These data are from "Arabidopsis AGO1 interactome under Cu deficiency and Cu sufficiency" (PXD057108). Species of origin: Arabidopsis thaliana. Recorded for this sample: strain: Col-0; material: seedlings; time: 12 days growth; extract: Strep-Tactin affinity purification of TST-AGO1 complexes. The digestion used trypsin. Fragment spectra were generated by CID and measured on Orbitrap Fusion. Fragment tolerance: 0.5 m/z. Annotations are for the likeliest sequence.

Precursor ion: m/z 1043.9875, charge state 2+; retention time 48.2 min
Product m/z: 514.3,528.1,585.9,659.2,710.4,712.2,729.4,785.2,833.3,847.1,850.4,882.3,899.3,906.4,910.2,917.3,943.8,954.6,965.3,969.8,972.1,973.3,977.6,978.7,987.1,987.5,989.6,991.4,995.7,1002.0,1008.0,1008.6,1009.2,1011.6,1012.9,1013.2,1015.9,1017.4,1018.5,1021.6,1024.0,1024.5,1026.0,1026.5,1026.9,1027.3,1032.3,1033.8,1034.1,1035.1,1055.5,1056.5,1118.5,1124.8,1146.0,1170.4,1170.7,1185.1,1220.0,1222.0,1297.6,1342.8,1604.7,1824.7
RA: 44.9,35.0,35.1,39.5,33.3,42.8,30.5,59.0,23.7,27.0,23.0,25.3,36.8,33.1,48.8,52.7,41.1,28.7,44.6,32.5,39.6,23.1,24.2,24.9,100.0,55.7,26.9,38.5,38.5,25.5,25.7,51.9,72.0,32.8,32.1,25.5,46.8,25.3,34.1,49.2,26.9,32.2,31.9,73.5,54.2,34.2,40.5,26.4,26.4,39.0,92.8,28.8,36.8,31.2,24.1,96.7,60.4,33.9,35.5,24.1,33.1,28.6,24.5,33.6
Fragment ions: 729.4 y6, 1055.5 y8 +YY, 528.1 y8++, 1170.4 y9 +D, 585.9 y9++, 1342.8 y11 +GD, 987.5 y16++, 917.3 b8, 1032.3 b9 +D, 785.2 y13++ or b7-NH3, 1035.1 precursor-H2O++, 1056.5 y8 iso1
Peptide: LYQNPEGDDYYPFGRPR
ID confidence: 90%
PTMs: none
Molecular formula: C95H131N25O29
Theoretical neutral mass: 2085.9545 Da
Precursor error: +2.9 ppm
Intensity explained: 24%
Cleavages seen: 5 of 16
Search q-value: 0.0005
Neutral mass: 2085.960 Da
Order not fixed by the main ion series: Y2-E6, G7-D8, P12-R17